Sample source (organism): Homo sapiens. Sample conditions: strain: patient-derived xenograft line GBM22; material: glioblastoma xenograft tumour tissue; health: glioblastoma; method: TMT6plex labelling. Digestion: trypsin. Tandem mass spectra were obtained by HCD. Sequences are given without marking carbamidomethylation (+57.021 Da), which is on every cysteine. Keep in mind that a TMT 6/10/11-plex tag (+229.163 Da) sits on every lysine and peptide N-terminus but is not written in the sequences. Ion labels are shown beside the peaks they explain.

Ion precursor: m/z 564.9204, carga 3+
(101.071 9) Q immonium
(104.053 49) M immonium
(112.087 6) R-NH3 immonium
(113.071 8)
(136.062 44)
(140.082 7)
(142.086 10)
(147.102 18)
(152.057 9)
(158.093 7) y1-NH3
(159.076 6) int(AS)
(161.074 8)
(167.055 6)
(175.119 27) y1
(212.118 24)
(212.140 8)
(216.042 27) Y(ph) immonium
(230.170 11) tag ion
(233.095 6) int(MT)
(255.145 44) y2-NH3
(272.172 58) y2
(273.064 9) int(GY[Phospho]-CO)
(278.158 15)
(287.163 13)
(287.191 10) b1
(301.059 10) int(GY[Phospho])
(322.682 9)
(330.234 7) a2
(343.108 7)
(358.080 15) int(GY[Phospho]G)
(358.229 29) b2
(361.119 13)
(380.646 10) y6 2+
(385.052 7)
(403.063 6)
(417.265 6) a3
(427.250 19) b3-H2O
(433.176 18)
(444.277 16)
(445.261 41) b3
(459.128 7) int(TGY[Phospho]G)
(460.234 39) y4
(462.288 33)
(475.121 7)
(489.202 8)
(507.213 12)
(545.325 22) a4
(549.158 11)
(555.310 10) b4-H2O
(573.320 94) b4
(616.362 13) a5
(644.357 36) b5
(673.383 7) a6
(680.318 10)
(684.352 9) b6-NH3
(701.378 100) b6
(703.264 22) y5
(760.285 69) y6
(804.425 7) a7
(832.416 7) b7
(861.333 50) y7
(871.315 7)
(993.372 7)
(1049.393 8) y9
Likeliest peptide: GASQAGMTGY[Phospho]GMPR (confidence 99%)
Modified residues: phosphorylation on Y10
Formula: C64[13C]4H111N19[15N]O24PS2
Mass error: +1.8 ppm
Bonds covered: 12 of 13
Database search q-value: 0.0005
Order not shown by the fragments: G11-M12